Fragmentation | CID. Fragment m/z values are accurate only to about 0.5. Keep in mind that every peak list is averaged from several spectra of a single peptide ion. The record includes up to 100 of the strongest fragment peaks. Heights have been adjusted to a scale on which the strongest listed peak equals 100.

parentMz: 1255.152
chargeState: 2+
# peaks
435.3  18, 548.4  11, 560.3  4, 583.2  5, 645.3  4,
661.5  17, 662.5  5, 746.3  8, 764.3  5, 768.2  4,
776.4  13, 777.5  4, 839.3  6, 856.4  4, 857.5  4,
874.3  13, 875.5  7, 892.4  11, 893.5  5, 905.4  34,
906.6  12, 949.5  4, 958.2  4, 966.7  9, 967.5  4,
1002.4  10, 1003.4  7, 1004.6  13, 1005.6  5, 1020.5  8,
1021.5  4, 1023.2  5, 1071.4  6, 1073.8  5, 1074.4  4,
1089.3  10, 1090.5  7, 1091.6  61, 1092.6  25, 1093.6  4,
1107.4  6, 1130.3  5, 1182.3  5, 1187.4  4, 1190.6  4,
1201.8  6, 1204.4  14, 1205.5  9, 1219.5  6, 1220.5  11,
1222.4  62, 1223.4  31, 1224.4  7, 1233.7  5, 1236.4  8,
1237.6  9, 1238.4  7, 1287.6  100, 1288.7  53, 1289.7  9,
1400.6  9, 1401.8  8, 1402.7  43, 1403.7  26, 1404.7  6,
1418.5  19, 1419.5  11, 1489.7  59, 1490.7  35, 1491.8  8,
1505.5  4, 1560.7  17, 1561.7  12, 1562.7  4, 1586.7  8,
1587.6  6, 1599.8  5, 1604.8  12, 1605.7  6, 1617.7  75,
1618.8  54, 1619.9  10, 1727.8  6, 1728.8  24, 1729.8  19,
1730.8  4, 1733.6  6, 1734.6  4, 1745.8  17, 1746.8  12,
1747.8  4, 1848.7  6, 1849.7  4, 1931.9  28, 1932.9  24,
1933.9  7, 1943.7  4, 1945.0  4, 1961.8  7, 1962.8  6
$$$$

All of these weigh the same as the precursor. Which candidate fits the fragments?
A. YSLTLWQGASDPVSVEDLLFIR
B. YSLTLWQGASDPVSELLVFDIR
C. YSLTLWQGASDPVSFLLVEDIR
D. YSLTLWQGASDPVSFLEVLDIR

A, which is YSLTLWQGASDPVSVEDLLFIR. Matched ions (b and y): 31 for A, 24 for B, 23 for C and 23 for D.

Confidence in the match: 99%
Identified fragments: y3 = 435.3, y4 = 548.4, b5-H2O = 560.3, y5 = 661.5, y5 iso1 = 662.5, b6-H2O = 746.3, b6 = 764.3, y6 = 776.4, y6 iso1 = 777.5, b7-H2O = 874.3, b7 = 892.4, b7 iso1 = 893.5, y7 = 905.4, y7 iso1 = 906.6, b8 = 949.5, y17^2+ = 966.7, b9-H2O = 1002.4, y8 = 1004.6, y8 iso1 = 1005.6, b9 = 1020.5, b9 iso1 = 1021.5, y9-NH3 = 1074.4, y9 = 1091.6, y9 iso1 = 1092.6, b10 = 1107.4, y10 = 1190.6, b11-H2O = 1204.4, b11 = 1222.4, b11 iso1 = 1223.4, y11 = 1287.6, y11 iso1 = 1288.7, b13-H2O = 1400.6, y12 = 1402.7, y12 iso1 = 1403.7, b13 = 1418.5, b13 iso1 = 1419.5, y13 = 1489.7, y13 iso1 = 1490.7, b14 = 1505.5, y14 = 1560.7, y14 iso1 = 1561.7, b15-H2O = 1586.7, y15-H2O = 1599.8, b15 = 1604.8, b15 iso1 = 1605.7, y15 = 1617.7, y15 iso1 = 1618.8, y16-H2O = 1727.8, y16-NH3 = 1728.8, y16-NH3 iso1 = 1729.8, y16 = 1745.8, y16 iso1 = 1746.8, b17 = 1848.7, b17 iso1 = 1849.7, y17 = 1931.9, y17 iso1 = 1932.9, b18 = 1961.8, b18 iso1 = 1962.8